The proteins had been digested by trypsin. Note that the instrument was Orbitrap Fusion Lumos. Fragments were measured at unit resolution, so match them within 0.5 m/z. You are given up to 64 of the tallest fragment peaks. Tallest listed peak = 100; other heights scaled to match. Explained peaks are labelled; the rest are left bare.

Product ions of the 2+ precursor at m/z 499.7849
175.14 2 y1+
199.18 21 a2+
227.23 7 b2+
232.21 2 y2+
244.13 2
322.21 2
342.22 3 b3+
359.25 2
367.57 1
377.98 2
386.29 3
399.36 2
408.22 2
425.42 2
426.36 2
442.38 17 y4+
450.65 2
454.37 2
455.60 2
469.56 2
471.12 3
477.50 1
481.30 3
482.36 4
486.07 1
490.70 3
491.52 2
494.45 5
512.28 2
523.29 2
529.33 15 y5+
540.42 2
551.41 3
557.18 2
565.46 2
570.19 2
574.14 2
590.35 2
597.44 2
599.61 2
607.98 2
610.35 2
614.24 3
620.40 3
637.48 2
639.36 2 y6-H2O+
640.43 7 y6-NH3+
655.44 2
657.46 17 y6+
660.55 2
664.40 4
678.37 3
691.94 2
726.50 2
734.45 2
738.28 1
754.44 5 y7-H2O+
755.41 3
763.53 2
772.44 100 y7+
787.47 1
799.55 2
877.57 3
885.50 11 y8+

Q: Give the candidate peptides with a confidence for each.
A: LIDQSPIGR
How sure: 0.99
Runners-up: nothing close

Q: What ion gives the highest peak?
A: The peak at m/z 772.44 belongs to y7+, i.e. the last 7 residues (DQSPIGR), charge 1+.